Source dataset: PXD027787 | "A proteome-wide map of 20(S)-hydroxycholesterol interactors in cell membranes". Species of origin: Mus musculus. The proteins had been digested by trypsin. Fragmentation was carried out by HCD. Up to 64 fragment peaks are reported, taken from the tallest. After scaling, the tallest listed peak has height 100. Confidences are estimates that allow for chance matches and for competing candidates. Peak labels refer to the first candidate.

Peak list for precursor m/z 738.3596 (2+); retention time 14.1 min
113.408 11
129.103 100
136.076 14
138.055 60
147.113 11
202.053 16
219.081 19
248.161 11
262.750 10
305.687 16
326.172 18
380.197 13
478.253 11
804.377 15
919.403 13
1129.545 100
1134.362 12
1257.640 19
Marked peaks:
| m/z | ion |
|---|---|
| 1129.545 | y_9 |
| 129.103 | y_1-18 |
| 219.081 | b_2 |
| 1257.640 | y_10 |
| 326.172 | PID internal |
| 804.377 | y_6 |
| 136.076 | Imm-Y |
| 919.403 | y_7 |
| 248.161 | y_2 |
| 478.253 | y_4 |
| 147.113 | y_1 |
Sequence: AM[Oxidation]KPIDYYTETK
Probability: 99%
Mass error: +2.2 ppm
Bond coverage: 7 of 11
From protein: Sterol-4-alpha-carboxylate 3-dehydrogenase, decarboxylating (Nsdhl, Q9R1J0)
Location: 154-165
Organism: Mus musculus
Residues whose order the peaks leave open: A1-M2, P4-I5, T9-E10